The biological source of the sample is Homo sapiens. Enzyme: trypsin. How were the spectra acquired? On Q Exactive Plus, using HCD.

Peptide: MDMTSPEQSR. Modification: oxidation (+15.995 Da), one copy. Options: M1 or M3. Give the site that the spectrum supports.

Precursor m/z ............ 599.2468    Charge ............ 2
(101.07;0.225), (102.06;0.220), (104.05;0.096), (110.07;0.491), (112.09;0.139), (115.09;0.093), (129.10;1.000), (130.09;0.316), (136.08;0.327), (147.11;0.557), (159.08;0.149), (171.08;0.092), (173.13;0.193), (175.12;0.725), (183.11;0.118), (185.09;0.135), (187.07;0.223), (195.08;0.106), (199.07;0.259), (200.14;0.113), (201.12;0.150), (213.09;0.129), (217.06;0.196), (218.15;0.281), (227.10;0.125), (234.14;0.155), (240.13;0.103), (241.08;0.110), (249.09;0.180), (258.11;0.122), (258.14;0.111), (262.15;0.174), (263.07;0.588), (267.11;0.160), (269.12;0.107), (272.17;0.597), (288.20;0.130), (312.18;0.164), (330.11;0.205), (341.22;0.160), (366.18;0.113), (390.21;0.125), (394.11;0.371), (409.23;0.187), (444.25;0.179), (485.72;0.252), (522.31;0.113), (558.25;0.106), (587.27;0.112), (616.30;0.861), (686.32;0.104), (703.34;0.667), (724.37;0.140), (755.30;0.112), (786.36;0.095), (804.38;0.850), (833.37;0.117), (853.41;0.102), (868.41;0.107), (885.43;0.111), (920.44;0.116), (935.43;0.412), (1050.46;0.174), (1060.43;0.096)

The signal assigned to b(2) at 263.07 and y(8) at 935.43 is compatible with M1 and not with M3. It sits on M1: M(ox)DMTSPEQSR.

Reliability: high, 99%
Fragment annotation: 101.07 -> imm(Q) | 102.06 -> imm(E) | 104.05 -> imm(M) | 112.09 -> imm(R-17) | 175.12 -> y(1) | 199.07 -> b(2)-64 | 262.15 -> y(2) | 263.07 -> b(2) | 330.11 -> b(3)-64 | 390.21 -> y(3) | 394.11 -> b(3) | 616.30 -> y(5) | 703.34 -> y(6) | 804.38 -> y(7) | 935.43 -> y(8)